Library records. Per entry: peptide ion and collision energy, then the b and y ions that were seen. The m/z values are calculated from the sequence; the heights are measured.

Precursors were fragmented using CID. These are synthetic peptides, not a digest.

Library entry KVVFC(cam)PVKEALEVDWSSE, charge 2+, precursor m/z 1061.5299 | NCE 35
322.124 2 y3
327.239 4 b3
474.307 10 b4
508.204 13 y4
544.302 3 b9++
579.821 2 b10++
623.231 12 y5
634.338 32 b5
636.363 4 b11++
696.338 4 y12++
700.884 6 b12++
722.299 12 y6
731.391 4 b6
750.418 15 b13++
807.932 53 b14++
824.880 2 y14++
830.459 35 b7
851.342 25 y7
898.414 2 y15++
900.971 62 b15++
944.487 53 b16++
947.948 4 y16++
958.554 21 b8
964.426 9 y8
988.003 38 b17++
997.482 11 y17++
1035.463 11 y9
1087.597 11 b9
1158.634 29 b10
1164.505 5 y10
1271.718 53 b11
1292.600 18 y11
1391.669 2 y12
1400.761 62 b12
1488.722 32 y13
1499.829 100 b13
1614.856 54 b14
1648.752 13 y14
1795.821 12 y15
1800.935 3 b15
1887.967 1 b16
1894.889 6 y16
1974.999 1 b17
1993.958 1 y17

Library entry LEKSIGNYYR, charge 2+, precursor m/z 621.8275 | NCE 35
175.119 1 y1
243.134 4 b2
286.176 1 b5++
314.687 1 b6++
336.659 1 y5++
338.182 3 y2
371.229 7 b3
393.201 1 y6++
453.240 1 b8++
458.261 12 b4
500.764 100 y8++
501.246 100 y3
565.285 12 y9++
571.345 12 b5
615.289 6 y4
628.366 1 b6
672.310 52 y5
742.409 1 b7
785.394 34 y6
872.426 82 y7
905.473 2 b8
1000.521 14 y8
1068.536 2 b9
1129.564 1 y9

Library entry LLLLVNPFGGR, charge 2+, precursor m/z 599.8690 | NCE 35
175.119 1 y1
227.175 26 b2
232.140 2 y2
267.145 1 y5++
289.162 5 y3
324.167 1 y6++
340.259 39 b3
373.701 1 y7++
430.243 1 y8++
436.230 3 y4
453.344 33 b4
486.785 66 y9++
533.283 59 y5
543.327 4 y10++
552.412 62 b5
647.326 100 y6
666.455 26 b6
746.394 86 y7
763.508 1 b7
859.478 46 y8
910.576 3 b8
967.598 2 b9
972.562 32 y9
1024.619 1 b10
1085.647 1 y10

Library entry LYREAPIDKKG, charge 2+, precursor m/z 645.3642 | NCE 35
204.134 9 y2
277.155 1 b2
280.674 1 y5++
317.171 1 b5++
329.200 1 y6++
332.229 26 y3
365.698 1 b6++
422.240 1 b7++
429.240 1 y8++
433.256 2 b3
447.256 2 y4
479.753 1 b8++
507.291 1 y9++
543.801 5 b9++
560.340 1 y5
562.298 5 b4
588.822 2 y10++
607.848 98 b10++
633.336 16 b5
657.393 3 y6
728.430 2 y7
730.388 1 b6
843.472 19 b7
857.473 2 y8
958.499 100 b8
1013.574 1 y9
1086.594 52 b9
1176.637 1 y10

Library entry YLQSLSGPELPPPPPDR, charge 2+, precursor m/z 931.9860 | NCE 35
277.155 1 b2
387.199 1 y3
405.213 1 b3
484.251 3 y4
492.245 1 b4
581.304 6 y5
586.309 1 y11++
605.329 4 b5
678.357 9 y6
686.367 1 y13++
692.361 4 b6
729.883 1 y14++
749.383 3 b7
775.410 100 y7
793.912 4 y15++
846.436 1 b8
850.454 1 y16++
888.494 8 y8
975.478 4 b9
1017.536 1 y9
1088.562 49 b10
1114.589 12 y10
1171.611 20 y11
1185.615 6 b11
1258.643 27 y12
1282.668 5 b12
1371.727 3 y13
1379.721 5 b13
1458.759 4 y14
1476.773 1 b14
1573.826 1 b15
1586.817 1 y15

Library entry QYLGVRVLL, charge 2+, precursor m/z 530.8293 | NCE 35
245.186 13 y2
292.129 18 b2
328.726 1 y6++
344.254 4 y3
359.206 1 b6++
385.268 17 y7++
405.213 17 b3
408.740 9 b7++
462.235 2 b4
465.282 44 b8++
466.800 1 y8++
500.355 100 y4
561.303 7 b5
599.424 11 y5
656.445 49 y6
717.404 4 b6
769.529 41 y7
816.473 10 b7
929.557 3 b8
932.593 1 y8

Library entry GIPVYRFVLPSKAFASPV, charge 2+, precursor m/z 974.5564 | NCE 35
302.171 1 y3
367.234 1 b4
373.208 1 y4
452.250 1 y9++
520.277 1 y5
523.313 1 b9++
530.297 1 b5
558.327 1 y11++
571.840 1 b10++
591.314 1 y6
615.356 1 b11++
679.403 1 b12++
686.398 3 b6
709.911 1 y13++
719.409 1 y7
788.456 5 b14++
791.443 1 y14++
806.441 1 y8
823.974 3 b15++
833.467 3 b7
867.490 8 b16++
889.504 24 y16++
903.493 25 y9
916.017 2 b17++
932.535 26 b8
946.046 1 y17++
1016.578 6 y10
1045.619 100 b9
1115.646 1 y11
1142.672 2 b10
1229.704 3 b11
1262.714 1 y12
1357.799 10 b12
1418.815 1 y13
1428.836 6 b13
1575.905 1 b14
1581.879 1 y14
1646.942 3 b15
1680.947 1 y15
1733.974 2 b16
1778.000 1 y16

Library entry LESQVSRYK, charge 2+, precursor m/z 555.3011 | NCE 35
243.134 14 b2
277.158 1 y4++
310.176 5 y2
330.166 3 b3
390.722 3 y6++
400.717 1 b7++
434.238 100 y7++
458.225 4 b4
466.277 5 y3
482.248 1 b8++
498.759 12 y8++
644.325 1 b6
652.378 26 y5
780.436 10 y6
800.426 11 b7
867.468 43 y7
963.489 10 b8
996.511 2 y8

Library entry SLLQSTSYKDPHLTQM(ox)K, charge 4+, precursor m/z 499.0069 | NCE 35
147.113 1 y1
201.123 7 b2
258.471 1 y6+++
262.131 1 y4++
290.822 1 y7+++
294.148 1 y2
314.207 2 b3
318.673 1 y5++
329.164 1 y8+++
422.207 1 y3
435.729 100 y7++
442.266 3 b4
453.230 1 b12+++
455.227 1 y11+++
488.910 1 y12+++
490.924 3 b13+++
493.242 1 y8++
517.921 2 y13+++
523.254 1 y4
524.607 1 b14+++
529.298 1 b5
557.290 1 y9++
560.607 10 y14+++
562.285 59 b10++
567.293 1 b15+++
610.812 1 b11++
616.305 1 b16+++
630.346 1 b6
636.339 2 y5
638.821 1 y10++
679.341 1 b12++
682.337 3 y11++
717.378 1 b7
773.397 1 y6
776.377 1 y13++
786.407 1 b14++
840.406 1 y14++
850.436 1 b15++
870.450 1 y7
880.441 1 b8
896.949 1 y15++
985.477 1 y8
1008.536 1 b9
1123.563 1 b10
1220.616 1 b11